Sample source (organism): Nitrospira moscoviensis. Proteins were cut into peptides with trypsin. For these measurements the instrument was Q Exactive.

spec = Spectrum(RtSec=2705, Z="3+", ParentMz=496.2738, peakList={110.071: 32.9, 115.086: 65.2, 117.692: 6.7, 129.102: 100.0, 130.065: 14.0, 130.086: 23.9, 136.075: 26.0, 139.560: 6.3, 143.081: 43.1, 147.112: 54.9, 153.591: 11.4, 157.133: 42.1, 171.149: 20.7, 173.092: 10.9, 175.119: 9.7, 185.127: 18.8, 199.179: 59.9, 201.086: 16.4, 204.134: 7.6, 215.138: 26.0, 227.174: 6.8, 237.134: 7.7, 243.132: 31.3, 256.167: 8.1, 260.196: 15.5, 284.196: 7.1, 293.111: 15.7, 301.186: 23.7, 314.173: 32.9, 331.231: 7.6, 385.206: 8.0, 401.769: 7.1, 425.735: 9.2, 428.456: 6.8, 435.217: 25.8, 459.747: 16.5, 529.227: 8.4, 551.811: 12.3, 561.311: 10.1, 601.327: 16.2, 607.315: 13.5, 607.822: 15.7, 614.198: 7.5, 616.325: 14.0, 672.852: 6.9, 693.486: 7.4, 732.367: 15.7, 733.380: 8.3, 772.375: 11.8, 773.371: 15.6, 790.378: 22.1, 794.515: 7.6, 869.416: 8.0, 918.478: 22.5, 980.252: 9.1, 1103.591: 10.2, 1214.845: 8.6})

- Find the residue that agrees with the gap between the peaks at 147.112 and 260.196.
  The gap equals 113.084 and corresponds to leucine or isoleucine (L/I), which has a residue mass of 113.084.

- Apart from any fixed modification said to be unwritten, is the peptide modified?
  Nope.

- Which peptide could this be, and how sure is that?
  AALEAIKNDTEALK
Match confidence: high, 99%
Also possible: none close

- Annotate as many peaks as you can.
  115.086 a2
129.102 y1-H2O
130.086 y1-NH3
143.081 b2
147.112 y1
256.167 b3
260.196 y2
331.231 y3
385.206 b4
459.747 y8++
551.811 y10++
607.315 y11-H2O++
607.822 y11-NH3++
616.325 y11++
772.375 y7-H2O
773.371 y7-NH3
918.478 y8

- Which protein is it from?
  DUF4398 domain-containing protein (NITMOv2_0279, A0A0K2G6Y9), residues 139 to 152.